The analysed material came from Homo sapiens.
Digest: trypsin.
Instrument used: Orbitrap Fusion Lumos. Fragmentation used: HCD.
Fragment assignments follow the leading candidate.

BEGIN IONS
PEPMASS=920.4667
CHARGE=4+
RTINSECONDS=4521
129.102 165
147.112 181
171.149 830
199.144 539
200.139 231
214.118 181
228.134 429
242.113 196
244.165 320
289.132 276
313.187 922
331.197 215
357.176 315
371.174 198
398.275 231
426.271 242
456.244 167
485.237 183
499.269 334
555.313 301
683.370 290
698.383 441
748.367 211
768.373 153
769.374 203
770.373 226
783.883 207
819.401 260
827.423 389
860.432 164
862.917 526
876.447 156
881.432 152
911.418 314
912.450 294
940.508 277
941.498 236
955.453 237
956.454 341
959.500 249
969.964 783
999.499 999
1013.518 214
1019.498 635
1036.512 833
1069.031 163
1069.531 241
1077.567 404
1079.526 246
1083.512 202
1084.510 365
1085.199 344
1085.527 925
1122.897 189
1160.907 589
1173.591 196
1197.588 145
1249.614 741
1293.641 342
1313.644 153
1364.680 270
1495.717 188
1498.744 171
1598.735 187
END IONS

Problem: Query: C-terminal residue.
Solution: Lysine [K].

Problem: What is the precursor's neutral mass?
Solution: Take the m/z, subtract 1.00728, multiply what remains by 4, and you get 3677.838 Da.

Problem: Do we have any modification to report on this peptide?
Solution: Yes, the peptide is modified: carbamidomethylation on C9.

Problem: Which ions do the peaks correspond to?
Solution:
147.11: y1
244.17: y2
331.20: y3
698.38: y7
827.42: y8
940.51: y9
1077.57: y10
1293.64: y12
1364.68: y13
1495.72: y14
748.37: y14++
783.88: y15++
819.40: y16++
862.92: y17++
912.45: y18++
969.96: y19++
1019.50: y20++
1069.03: y21++
1249.61: y24++
1498.74: y28++
999.50: y28+++
1085.20: y30+++
1122.90: y31+++
1160.91: y32+++
199.14: b2
313.19: b3
426.27: b4
555.31: b5
683.37: b6
129.10: y1-H2O
214.12: y4-H2O++
1036.51: b9-NH3
171.15: a2
398.28: a4
200.14: internal NL-CO
228.13: internal NL
289.13: internal C(cam)K
357.18: internal NLE
371.17: internal PLC(cam)
456.24: internal VNLE
485.24: internal NLEQ
499.27: internal PLC(cam)K
1069.53: y21++ M+1
1085.53: y30+++ M+1

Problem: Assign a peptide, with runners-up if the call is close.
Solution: VVNLEQPLC(cam)KPYTVVDVSAAMASEHLEGPVNSPK
Estimated confidence: firm
Also possible: nothing close

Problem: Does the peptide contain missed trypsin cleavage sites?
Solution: Count: 0.

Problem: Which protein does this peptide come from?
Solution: Inactive tyrosine-protein kinase PEAK1 (PEAK1, Q9H792), residues 464 to 497.

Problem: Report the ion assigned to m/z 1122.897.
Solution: m/z 1122.897 is assigned as y31+++, that is, the last 31 residues (LEQPLCKPYTVVDVSAAMASEHLEGPVNSPK), charge 3+.